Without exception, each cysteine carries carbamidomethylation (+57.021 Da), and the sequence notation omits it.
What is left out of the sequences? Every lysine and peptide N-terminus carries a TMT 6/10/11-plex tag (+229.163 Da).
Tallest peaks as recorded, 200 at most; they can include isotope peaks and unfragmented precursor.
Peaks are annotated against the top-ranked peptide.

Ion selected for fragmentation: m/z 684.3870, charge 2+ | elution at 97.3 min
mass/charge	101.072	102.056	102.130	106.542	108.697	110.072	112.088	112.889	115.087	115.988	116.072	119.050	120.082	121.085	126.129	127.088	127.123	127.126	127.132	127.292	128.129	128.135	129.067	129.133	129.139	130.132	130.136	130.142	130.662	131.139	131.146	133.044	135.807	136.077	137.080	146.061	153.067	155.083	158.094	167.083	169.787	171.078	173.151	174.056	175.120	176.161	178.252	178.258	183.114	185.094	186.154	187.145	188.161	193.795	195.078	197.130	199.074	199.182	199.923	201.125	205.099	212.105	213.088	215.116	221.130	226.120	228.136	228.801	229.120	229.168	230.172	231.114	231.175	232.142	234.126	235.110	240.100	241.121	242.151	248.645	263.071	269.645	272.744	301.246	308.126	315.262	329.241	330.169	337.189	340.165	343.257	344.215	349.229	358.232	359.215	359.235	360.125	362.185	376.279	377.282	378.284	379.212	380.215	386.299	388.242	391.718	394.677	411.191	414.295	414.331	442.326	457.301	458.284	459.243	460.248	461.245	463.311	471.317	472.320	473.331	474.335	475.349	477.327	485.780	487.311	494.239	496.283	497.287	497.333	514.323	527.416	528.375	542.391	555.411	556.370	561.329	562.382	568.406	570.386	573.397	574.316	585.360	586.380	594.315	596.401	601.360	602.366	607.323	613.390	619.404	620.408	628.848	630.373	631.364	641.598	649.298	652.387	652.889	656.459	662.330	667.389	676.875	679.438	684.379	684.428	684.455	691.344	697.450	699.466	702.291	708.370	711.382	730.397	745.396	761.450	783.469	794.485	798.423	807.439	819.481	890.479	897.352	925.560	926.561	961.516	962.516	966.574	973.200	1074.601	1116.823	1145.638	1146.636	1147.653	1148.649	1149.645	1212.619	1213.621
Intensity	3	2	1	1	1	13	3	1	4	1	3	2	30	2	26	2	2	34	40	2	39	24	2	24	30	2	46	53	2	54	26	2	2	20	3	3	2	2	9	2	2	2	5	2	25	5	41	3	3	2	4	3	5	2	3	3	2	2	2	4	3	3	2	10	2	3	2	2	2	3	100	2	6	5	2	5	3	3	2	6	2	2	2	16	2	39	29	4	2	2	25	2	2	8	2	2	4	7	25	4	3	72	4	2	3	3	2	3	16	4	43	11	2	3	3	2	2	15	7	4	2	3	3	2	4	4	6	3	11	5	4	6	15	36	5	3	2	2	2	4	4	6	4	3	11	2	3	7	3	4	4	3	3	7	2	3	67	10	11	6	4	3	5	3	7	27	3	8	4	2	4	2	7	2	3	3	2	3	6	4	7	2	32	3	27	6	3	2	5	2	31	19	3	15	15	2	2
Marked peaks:
y(1) +R 175.12
y(2) +G 232.14
y(3) +F 379.21
y(4) +D 494.24
y(5) +L 607.32
y(6) +T 708.37
y(7) +V 807.44
b(1) +I 343.26
b(2) +A 414.30
b(3) +M(ox) 561.33
b(5) +VT 761.45
y(1)-NH3 158.09
y(2)-NH3 215.12
y(3)-NH3 362.19
y(6)-NH3 691.34
y(8)-CH4SO 890.48
y(9)-CH4SO 961.52
b(3)-CH4SO 497.33
b(4)-CH4SO 596.40
b(5)-CH4SO 697.45
b(7)-CH4SO 925.56
a(1) 315.26
a(2) 386.30
precursor-CH4SO^2 652.39
internal-TLD 330.17
internal-M(ox)VTL 461.25
R-NH3 immonium 112.09
F immonium 120.08
cleaved tag 230.17
tag reporter 126.13
tag reporter 127.12
tag reporter 127.13
tag reporter 127.13
tag reporter 128.13
tag reporter 128.14
tag reporter 129.13
tag reporter 129.14
tag reporter 130.13
tag reporter 130.14
tag reporter 130.14
tag reporter 131.14
tag reporter 131.15
F immonium+i 121.09
cleaved tag+i 231.18
y(3)+i 380.22
precursor-CH4SO^2+i 652.89
b(7)-CH4SO+i 926.56
y(9)-CH4SO+i 962.52
ID: IAM(ox)VTLDFGR
Confidence in the match: near certain, 99%
Modified residues: oxidation on M3
Calculated monoisotopic mass: 1366.7482 Da
Error: +8.2 ppm
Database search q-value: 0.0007
Protein match: Acyl-CoA dehydrogenase domain protein (Dhaf_2863, B8FXG7)
Location: 234-243
Taxon: Desulfitobacterium hafniense

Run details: Biological source: Desulfitobacterium hafniense DCB-2. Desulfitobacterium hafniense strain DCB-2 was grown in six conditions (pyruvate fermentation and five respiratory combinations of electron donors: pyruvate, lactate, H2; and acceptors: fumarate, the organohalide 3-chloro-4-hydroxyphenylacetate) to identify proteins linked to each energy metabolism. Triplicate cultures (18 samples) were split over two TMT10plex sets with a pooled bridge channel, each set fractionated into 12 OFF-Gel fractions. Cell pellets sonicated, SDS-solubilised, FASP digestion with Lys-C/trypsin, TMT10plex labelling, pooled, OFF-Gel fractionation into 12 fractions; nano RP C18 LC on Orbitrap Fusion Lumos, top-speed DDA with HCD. Sample details: strain: DCB-2; material: cells; extract: OFF-Gel peptide fraction; fraction: 02. Digestion protease: trypsin. Fragmentation by HCD; spectra measured on Orbitrap Fusion Lumos.